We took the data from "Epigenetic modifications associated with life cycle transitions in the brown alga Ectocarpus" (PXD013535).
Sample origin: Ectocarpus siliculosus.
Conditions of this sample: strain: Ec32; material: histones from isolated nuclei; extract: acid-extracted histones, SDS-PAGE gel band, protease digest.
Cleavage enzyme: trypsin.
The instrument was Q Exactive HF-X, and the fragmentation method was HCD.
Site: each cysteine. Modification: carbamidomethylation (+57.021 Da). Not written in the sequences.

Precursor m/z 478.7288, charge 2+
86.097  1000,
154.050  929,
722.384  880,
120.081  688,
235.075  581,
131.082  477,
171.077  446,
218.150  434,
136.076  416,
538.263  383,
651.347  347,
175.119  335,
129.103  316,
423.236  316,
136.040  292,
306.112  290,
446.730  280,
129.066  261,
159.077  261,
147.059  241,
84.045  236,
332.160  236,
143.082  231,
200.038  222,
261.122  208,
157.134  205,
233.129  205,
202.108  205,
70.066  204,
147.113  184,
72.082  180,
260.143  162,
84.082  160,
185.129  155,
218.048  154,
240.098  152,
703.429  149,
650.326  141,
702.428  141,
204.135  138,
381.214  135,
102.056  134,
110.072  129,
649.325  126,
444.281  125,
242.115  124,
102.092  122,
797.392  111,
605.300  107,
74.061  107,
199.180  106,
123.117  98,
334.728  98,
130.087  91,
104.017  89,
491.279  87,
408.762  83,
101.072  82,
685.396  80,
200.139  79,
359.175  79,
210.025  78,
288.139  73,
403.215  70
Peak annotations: y1 +R = 175.119 | y3 +FT = 423.236 | y4 +D = 538.263 | y5 +I = 651.347 | y6 +A = 722.384 | b2 +SM[+15.9949] = 235.075 | b3 +A = 306.112 | y4-NH3²⁺ = 261.122 | b2-CH4SO = 171.077 | b3-CH4SO = 242.115 | precursor-CH4SO²⁺ = 446.730 | Imm-T = 74.061 | Imm-L/I = 86.097 | Imm-F = 120.081
Call: SM[+15.9949]AIDFTR (prob. 99%)
Mods: oxidation on M2 | Elemental formula: C40H65N11O14S | Explained intensity: 39% | Source protein: DUF4442 domain-containing protein (Esi_0068_0064, D7FSZ6) | Protein positions: 114-121 | Taxon: Ectocarpus siliculosus | Measured neutral mass: 955.443 Da | Residues the ladder does not order: S1-M2, F6-T7